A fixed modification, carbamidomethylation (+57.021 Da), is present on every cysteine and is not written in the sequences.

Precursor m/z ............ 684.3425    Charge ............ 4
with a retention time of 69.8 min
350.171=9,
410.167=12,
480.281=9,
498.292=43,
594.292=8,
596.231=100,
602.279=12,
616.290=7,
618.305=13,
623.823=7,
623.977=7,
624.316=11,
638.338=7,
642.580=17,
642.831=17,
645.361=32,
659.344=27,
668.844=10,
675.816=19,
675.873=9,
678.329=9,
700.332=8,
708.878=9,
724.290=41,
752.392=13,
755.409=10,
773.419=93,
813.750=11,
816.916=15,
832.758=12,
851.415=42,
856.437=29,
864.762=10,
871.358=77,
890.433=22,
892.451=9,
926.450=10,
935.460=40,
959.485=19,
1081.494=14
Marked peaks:
623.823,y11++
659.344,y12++
708.878,y13++
752.392,y14++
816.916,y15++
890.433,y16++
864.762,y25+++
616.290,b13++
700.332,b15-H2O++
Plausible peptides:
  AASNAKAAQAAM(+15.99)ESVAEAVEEAKPARF | 90%
Modified residues: oxidation on M12 | Molecular formula: C115H188N34O41S | Intensity explained: 14% | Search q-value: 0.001 | Source protein: Methyl-accepting transducer domain-containing protein (CHLRE_07g334900v5, A0A2K3DK43) | Position in protein: 766-792 | Order not shown by the fragments: S3-A11, E17-F27

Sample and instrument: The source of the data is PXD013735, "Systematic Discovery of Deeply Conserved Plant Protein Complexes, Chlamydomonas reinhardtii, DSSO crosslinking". The origin of the sample is Chlamydomonas reinhardtii. Co-fractionation and crosslinking mass spectrometry to discover conserved protein complexes in Chlamydomonas reinhardtii. A native cell extract was separated by size exclusion chromatography. Each fraction was crosslinked with DSSO and digested with trypsin or chymotrypsin, and each digest was run twice. Conditions of this sample: run type: fraction series; strain: UTEX 90; material: whole-cell native extract; treatment: DSSO crosslinking (0.5 mM, 1 hour); extract: size exclusion chromatography fraction of native extract; fraction: SEC fraction 14. The digest was prepared with chymotrypsin. Spectra were recorded on Orbitrap Fusion Lumos using CID fragmentation.